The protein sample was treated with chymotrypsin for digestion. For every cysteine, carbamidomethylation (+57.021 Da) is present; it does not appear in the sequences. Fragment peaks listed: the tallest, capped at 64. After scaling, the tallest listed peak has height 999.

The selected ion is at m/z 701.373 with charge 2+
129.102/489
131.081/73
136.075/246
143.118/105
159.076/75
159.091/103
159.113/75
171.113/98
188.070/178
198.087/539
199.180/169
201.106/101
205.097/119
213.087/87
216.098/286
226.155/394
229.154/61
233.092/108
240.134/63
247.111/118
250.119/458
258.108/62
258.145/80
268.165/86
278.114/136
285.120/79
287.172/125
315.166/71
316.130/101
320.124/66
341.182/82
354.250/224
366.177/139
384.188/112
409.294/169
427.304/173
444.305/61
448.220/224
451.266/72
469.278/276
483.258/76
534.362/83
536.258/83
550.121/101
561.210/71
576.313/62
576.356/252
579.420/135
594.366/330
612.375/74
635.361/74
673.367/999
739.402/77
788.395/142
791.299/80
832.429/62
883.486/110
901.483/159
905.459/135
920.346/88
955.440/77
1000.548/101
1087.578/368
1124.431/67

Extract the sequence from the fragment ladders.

The uncharged mass of the precursor at m/z 701.373 (2+) is 1400.731 Da.

y-ion series, C-terminus onward, starting at 19.018 (water plus a proton):
y1 205.097: +186.079 = W
y2 320.124: +115.027 = D
y3 448.220: +128.096 = K
y4 576.313: +128.093 = K
y5 673.367: +97.054 = P
y6 788.395: +115.028 = D
y7 901.483: +113.088 = L/I
y8 1000.548: +99.065 = V
y9 1087.578: +87.030 = S
Remainder from the last y ion to MH+: 314.16 = a gap that could be K + W

Take a proton (1.007) as the start and read the b series from the N-terminus:
b(n) 216.098: +215.091 = a gap that could be N + T, or Q + S
b(n) 315.166: +99.068 = V

Together the steps give [215.091]VSVLDPKKDW, with each open stretch written as its mass. Read L as L or I.

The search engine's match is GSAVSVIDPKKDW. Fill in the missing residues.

GSA accounts for the 215.091 gap (calc. 215.091).
Its calculated mass is 1400.730 Da, and the precursor gives 1400.731.

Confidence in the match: high, 99%
Fragment annotation:
205.097: y1
320.124: y2
448.220: y3
576.313: y4
673.367: y5
788.395: y6
901.483: y7
1000.548: y8
1087.578: y9
216.098: b3
315.166: b4
198.087: b3-18
384.188: b5-18
483.258: b6-18
287.172: a4
240.134: internal SAV-18
258.145: internal SAV
341.182: internal DPK
354.250: internal PKK
469.278: internal DPKK
159.091: W immonium